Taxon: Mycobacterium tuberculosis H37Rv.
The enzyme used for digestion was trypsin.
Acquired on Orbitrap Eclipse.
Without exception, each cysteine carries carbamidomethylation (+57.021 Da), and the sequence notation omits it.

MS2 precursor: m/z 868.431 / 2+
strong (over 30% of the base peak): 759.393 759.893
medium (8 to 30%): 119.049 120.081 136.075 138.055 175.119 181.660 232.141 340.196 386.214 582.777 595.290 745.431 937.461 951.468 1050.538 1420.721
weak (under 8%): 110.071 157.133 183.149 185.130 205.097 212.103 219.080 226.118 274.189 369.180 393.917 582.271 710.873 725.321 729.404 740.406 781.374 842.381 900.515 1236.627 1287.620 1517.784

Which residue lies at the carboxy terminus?
Arginine (R).

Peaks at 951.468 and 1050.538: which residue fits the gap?
They sit 99.070 apart, and that matches valine (V) (residue mass 99.068).

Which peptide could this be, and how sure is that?
- AM[Oxidation]PPSSVVGLWTFDGR, near certain, 99%

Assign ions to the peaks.
120.081: imm F, 175.119: y1, 219.080: b2, 232.141: y2, 369.180: internal PPSS, 595.290: y5, 710.873: y13^2, 759.393: y14^2, 759.893: y14^2 iso1, 781.374: y6, 951.468: y8, 1050.538: y9, 1236.627: y11, 1420.721: y13, 1517.784: y14

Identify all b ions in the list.
b2.

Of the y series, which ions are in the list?
y1, y2, y5, y6, y8, y9, y11, y13 and y14.